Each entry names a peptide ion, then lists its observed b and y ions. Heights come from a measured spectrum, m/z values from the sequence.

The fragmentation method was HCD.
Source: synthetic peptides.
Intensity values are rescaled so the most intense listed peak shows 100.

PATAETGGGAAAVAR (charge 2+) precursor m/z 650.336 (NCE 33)
169.0972	56	b2
175.1190	11	y1
246.1561	8	y2
270.1448	50	b3
341.1819	22	b4
345.2245	5	y3
415.7276	2	y10(2+)
416.2616	6	y4
470.2245	22	b5
480.2489	1	y11(2+)
487.2987	10	y5
558.3358	5	y6
566.2913	2	y13(2+)
571.2722	8	b6
615.3573	12	y7
628.2937	2	b7
672.3787	27	y8
729.4002	84	y9
830.4479	100	y10
884.4108	2	b11
955.4479	2	b12
959.4905	56	y11
1030.5276	39	y12
1131.5753	40	y13
1202.6124	15	y14

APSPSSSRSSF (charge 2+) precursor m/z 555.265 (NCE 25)
166.0863	4	y1
169.0972	39	b2
253.1183	2	y2
256.1292	54	b3
353.1819	2	b4
379.1774	2	y7(2+)
427.7038	85	y8(2+)
429.2092	1	b9(2+)
440.2140	2	b5
471.2198	68	y9(2+)
472.7253	9	b10(2+)
496.2514	1	y4
519.7462	100	y10(2+)
583.2834	5	y5
670.3155	9	y6
757.3475	16	y7
854.4003	89	y8
941.4323	60	y9
944.4432	1	b10
1038.4851	3	y10

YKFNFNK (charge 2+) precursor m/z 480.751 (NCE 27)
147.1128	6	y1
261.1557	9	y2
292.1656	16	b2
399.2189	25	y6(2+)
408.2242	8	y3
439.2340	5	b3
522.2671	11	y4
553.2769	2	b4
669.3355	100	y5
700.3453	2	b5
797.4304	15	y6
814.3882	2	b6

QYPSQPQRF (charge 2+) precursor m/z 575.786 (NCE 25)
292.1292	22	b2
322.1874	3	y2
389.1819	1	b3
430.2247	59	y7(2+)
476.2140	4	b4
493.2462	2	b8(2+)
511.7563	5	y8(2+)
547.2987	45	y4
604.2725	1	b5
675.3573	5	y5
762.3893	8	y6
859.4421	100	y7
1022.5054	1	y8

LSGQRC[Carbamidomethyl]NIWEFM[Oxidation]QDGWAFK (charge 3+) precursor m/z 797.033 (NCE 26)
147.1128	33	y1
201.1234	15	b2
294.1812	39	y2
365.2183	35	y3
408.6927	16	b7(2+)
465.2347	19	b8(2+)
499.7237	20	y8(2+)
558.2744	52	b9(2+)
573.2579	43	y9(2+)
608.3191	27	y5
622.7957	58	b10(2+)
696.3299	24	b11(2+)
723.3461	35	y6
730.8188	21	y11(2+)
769.8476	11	b12(2+)
816.3781	38	b7
851.4046	50	y7
891.3903	6	b14(2+)
929.4622	100	b8
998.4400	54	y8
1002.4482	7	y15(2+)
1048.4592	5	b17(2+)
1094.9882	24	y17(2+)
1115.5415	37	b9
1138.5043	17	y18(2+)
1145.5084	63	y9
1244.5841	33	b10
1274.5510	48	y10
1391.6525	5	b11
1460.6304	17	y11

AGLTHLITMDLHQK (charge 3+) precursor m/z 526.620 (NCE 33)
129.0659	29	b2
147.1128	31	y1
206.6188	5	y3(2+)
242.1499	18	b3
263.1608	25	y4(2+)
275.1714	27	y2
320.6743	10	y5(2+)
343.1976	7	b4
386.1945	15	y6(2+)
404.2398	11	b8(2+)
412.2303	61	y3
436.7184	19	y7(2+)
480.2565	27	b5
493.2604	4	y8(2+)
525.3143	53	y4
549.8024	7	y9(2+)
593.3406	73	b6
618.3319	51	y10(2+)
640.3413	100	y5
652.3450	9	b12(2+)
668.8557	41	y11(2+)
706.4246	35	b7
716.3743	11	b13(2+)
725.3978	23	y12(2+)
753.9085	70	y13(2+)
771.3818	60	y6
807.4723	21	b8
872.4294	83	y7
985.5135	43	y8
1053.5398	12	b10
1098.5975	28	y9
1166.6238	6	b11

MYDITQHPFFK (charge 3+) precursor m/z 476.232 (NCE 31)
147.1128	18	y1
269.6548	3	y4(2+)
294.1812	32	y2
295.1111	8	b2
338.1843	4	y5(2+)
402.2136	2	y6(2+)
410.1380	8	b3
441.2496	16	y3
452.7374	21	y7(2+)
509.2794	13	y8(2+)
538.3024	100	y4
566.7929	20	y9(2+)
648.3246	12	y10(2+)
675.3613	25	y5
803.4199	12	y6
904.4676	52	y7
1017.5516	10	y8
1132.5786	7	y9